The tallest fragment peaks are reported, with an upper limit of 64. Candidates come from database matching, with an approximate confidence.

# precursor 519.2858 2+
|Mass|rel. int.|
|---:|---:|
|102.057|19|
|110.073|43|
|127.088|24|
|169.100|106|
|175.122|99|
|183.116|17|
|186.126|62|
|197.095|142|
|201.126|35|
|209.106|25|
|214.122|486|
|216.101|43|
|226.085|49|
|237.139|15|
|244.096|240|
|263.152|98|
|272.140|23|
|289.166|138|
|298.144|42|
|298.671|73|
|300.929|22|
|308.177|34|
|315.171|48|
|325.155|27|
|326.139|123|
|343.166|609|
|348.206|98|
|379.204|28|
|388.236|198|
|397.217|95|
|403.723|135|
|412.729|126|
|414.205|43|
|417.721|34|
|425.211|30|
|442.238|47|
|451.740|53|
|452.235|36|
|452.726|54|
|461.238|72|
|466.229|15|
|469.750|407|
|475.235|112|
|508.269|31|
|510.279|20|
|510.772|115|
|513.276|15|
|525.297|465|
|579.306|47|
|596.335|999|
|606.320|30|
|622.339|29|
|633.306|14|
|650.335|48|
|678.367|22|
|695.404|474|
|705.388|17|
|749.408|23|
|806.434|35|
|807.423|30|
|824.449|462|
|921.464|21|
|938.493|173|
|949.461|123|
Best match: VNEVAHVNR [0.99]
Calculated mass: 1036.5414 Da; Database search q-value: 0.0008; Protein: GMP synthase [glutamine-hydrolyzing] (guaA, A0A1D2LS55); Protein positions: 487-495; Organism: Brochothrix thermosphacta; Measured neutral mass: 1036.557 Da; Cleavage: one end was not made by the enzyme
Fragment assignments: immonium E at 102.057, immonium H at 110.073, y1+ at 175.122, a2+ at 186.126, b2-NH3+ at 197.095, internal AH at 209.106, b2+ at 214.122, internal NE-CO at 216.101, internal NE-H2O at 226.085, internal HV at 237.139, internal NE at 244.096, y4++ at 263.152, y2-NH3+ at 272.140, y2+ at 289.166, y5++ at 298.671, internal VAH at 308.177, a3+ at 315.171, b3-H2O+ at 325.155, b3-NH3+ at 326.139, b3+ at 343.166, y6++ at 348.206, y3+ at 388.236, y7-H2O++ at 403.723, y7++ at 412.729, internal NEVA at 414.205, b4-NH3+ at 425.211, b4+ at 442.238, y8-NH3++ at 461.238, y8++ at 469.750, y4-NH3+ at 508.269, precursor-H2O++ at 510.279, precursor-NH3++ at 510.772, b5+ at 513.276, y4+ at 525.297, y5-NH3+ at 579.306, y5+ at 596.335, a6+ at 622.339, b6-NH3+ at 633.306, b6+ at 650.335, y6+ at 695.404, b7+ at 749.408, y7-H2O+ at 806.434, y7-NH3+ at 807.423, y7+ at 824.449, y8-NH3+ at 921.464, y8+ at 938.493

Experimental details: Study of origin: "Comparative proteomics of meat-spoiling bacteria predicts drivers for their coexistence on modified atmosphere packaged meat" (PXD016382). Recorded for this sample: material: bacterial cells; medium: meat simulation medium; time: exponential growth phase. Proteolytic enzyme: trypsin. The peptide ions were fragmented by HCD; the mass spectrometer was Q Exactive HF-X.